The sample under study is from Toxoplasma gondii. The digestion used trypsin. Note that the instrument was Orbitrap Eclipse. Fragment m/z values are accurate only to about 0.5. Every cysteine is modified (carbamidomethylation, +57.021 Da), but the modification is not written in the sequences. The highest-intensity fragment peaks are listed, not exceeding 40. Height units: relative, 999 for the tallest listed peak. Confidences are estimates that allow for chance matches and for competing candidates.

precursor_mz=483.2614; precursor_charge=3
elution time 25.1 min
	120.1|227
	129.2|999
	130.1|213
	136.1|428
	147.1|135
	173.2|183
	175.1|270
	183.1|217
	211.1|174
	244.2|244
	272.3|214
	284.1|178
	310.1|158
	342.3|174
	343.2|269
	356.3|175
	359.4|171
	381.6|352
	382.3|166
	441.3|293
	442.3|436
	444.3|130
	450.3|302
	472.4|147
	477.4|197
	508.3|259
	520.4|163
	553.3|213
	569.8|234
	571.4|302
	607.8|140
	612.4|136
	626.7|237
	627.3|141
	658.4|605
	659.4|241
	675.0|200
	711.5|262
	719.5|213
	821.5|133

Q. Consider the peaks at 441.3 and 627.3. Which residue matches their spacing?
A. The gap is 186.0, which matches tryptophan (W), residue mass 186.1.

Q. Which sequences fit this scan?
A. SKKPWYSEVAPR - 99%

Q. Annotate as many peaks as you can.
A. y6 = 658.4, y4 = 442.3, imm(Y) = 136.1, y5 = 571.4, b4 = 441.3, y1 = 175.1, y3 = 343.2, y6 isotope = 659.4, y2 = 272.3, parent-H2O 3+ = 477.4, b5 = 627.3, y7 = 821.5